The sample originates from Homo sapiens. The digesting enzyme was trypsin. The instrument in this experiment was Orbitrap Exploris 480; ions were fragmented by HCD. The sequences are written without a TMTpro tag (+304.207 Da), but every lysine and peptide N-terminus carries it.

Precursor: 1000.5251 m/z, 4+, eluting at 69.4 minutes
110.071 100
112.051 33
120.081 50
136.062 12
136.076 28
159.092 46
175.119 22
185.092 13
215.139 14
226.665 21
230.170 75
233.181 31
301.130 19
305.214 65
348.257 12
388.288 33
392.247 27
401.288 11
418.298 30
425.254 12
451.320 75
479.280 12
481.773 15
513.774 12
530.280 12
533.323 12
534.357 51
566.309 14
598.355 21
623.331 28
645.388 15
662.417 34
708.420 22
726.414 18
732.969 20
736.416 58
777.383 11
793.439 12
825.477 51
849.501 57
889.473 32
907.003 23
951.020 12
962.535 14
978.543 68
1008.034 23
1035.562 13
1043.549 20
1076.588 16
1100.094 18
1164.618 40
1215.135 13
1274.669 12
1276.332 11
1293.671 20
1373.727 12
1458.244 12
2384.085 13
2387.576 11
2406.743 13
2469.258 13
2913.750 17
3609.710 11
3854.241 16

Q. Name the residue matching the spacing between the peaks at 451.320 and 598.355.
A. The gap amounts to 147.035; the matching residue is methionine (M) with oxidation at residue mass 147.035.

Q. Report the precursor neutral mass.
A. Computed: 3998.071 Da. Method: (m/z − 1.00728) × 4.

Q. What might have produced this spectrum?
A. SSSGLLEWESKSDALETLGFLNHYQM[+15.9949]K
How sure: secure

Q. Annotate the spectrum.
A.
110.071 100 H immonium
112.051 33 ?
120.081 50 F immonium
136.062 12 ?
136.076 28 Y immonium
159.092 46 W immonium
175.119 22 ?
185.092 13 ?
215.139 14 internal-TL
226.665 21 ?
230.170 75 ?
233.181 31 ?
301.130 19 internal-HY
305.214 65 cleaved tag
348.257 12 ?
388.288 33 ?
392.247 27 b1
401.288 11 ?
418.298 30 ?
425.254 12 ?
451.320 75 y1
479.280 12 b2
481.773 15 y5-CH4SO^2+
513.774 12 y5^2+
530.280 12 ?
533.323 12 ?
534.357 51 y2-CH4SO
566.309 14 b3
598.355 21 y2
623.331 28 b4
645.388 15 ?
662.417 34 y3-CH4SO
708.420 22 a5
726.414 18 y3
732.969 20 ?
736.416 58 b5
777.383 11 ?
793.439 12 ?
825.477 51 y4-CH4SO
849.501 57 b6
889.473 32 y4
907.003 23 b11^2+
951.020 12 ?
962.535 14 y5-CH4SO
978.543 68 b7
1008.034 23 b13^2+
1035.562 13 ?
1043.549 20 b14^2+
1076.588 16 y6-CH4SO
1100.094 18 b15^2+
1164.618 40 b8
1215.135 13 b17^2+
1274.669 12 ?
1276.332 11 ?
1293.671 20 b9
1373.727 12 b20^2+
1458.244 12 ?
2384.085 13 ?
2387.576 11 ?
2406.743 13 ?
2469.258 13 ?
2913.750 17 ?
3609.710 11 ?
3854.241 16 ?

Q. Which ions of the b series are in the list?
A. b1, b2, b3, b4, b5, b6, b7, b8, b9, b11, b13, b14, b15, b17 and b20.

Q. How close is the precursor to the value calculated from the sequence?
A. The mass error is -5.1 ppm, as the calculated m/z is 1000.5302.

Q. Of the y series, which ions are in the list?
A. y1, y2, y3, y4 and y5.

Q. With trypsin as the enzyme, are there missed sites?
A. No cut occurred after K11, so the count is 1.